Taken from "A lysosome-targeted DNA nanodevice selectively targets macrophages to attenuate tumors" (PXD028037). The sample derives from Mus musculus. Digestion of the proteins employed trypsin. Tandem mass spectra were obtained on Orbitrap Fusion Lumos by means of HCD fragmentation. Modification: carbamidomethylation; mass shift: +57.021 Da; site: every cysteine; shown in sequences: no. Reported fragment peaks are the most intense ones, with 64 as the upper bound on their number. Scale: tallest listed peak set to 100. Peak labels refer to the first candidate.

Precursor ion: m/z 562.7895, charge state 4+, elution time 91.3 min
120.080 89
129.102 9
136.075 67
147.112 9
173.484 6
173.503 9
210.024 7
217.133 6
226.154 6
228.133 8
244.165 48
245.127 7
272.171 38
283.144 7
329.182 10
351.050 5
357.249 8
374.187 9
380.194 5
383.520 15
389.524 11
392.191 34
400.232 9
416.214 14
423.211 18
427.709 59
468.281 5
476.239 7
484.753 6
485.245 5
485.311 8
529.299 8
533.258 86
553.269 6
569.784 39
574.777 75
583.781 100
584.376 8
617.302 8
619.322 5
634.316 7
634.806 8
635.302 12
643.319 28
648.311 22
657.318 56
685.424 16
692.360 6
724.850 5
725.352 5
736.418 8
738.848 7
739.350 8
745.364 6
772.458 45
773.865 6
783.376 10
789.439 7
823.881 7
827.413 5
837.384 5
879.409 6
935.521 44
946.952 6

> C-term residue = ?
That is lysine (K).

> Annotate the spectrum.
F immonium (120.080), y1-H2O (129.102), Y immonium (136.075), y1 (147.112), y2-H2O (226.154), internal VQ (228.133), y2 (244.165), internal TVQ (329.182), y3 (357.249), b10+++ (389.524), b6++ (392.191), internal STVQ (416.214), b7++ (427.709), y4-NH3 (468.281), b8++ (476.239), y4 (485.311), b9++ (533.258), b10-H2O++ (574.777), b10++ (583.781), y5 (584.376), b11-H2O++ (648.311), b11++ (657.318), y6 (685.424), b12++ (738.848), b12++ M+1 (739.350), y7 (772.458), b6 (783.376), b14-H2O++ (823.881), b7-NH3 (837.384), y8 (935.521)

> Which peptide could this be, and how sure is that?
RRPEEDAPNTFYSTVQIPK
Probability: 99%
Other contenders: -

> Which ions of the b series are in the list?
b6, b7, b8, b9, b10, b11 and b12.

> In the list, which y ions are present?
y1, y2, y3, y4, y5, y6, y7 and y8.

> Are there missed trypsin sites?
Cleavage was missed after R1, for a total of 1.

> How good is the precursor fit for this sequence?
By calculation the m/z is 562.7894, which means an error of +0.2 ppm.